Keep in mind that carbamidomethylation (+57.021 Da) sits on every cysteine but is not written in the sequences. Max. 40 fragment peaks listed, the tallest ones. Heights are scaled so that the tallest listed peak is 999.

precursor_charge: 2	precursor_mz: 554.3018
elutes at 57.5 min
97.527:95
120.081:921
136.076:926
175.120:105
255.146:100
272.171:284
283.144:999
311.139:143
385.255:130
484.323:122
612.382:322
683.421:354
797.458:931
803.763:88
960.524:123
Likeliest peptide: FYNAQVLPR (confident)
Modifications: none
Elemental formula: C52H78N14O13
Theoretical neutral mass: 1106.5873 Da
Bonds covered: 8 of 8
Neutral mass: 1106.589 Da
Residues whose order the peaks leave open: none
Interpreted peaks: 120.081: imm F, 136.076: imm Y, 175.120: y1+, 255.146: y2-NH3+, 272.171: y2+, 283.144: a2+, 311.139: b2+, 385.255: y3+, 484.323: y4+, 612.382: y5+, 683.421: y6+, 797.458: y7+, 960.524: y8+

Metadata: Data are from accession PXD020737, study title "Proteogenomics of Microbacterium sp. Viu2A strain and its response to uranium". Sample: Microbacterium sp. Conditions of this sample: strain: Viu2A. Proteolytic enzyme: trypsin. The instrument in this experiment was Q Exactive HF.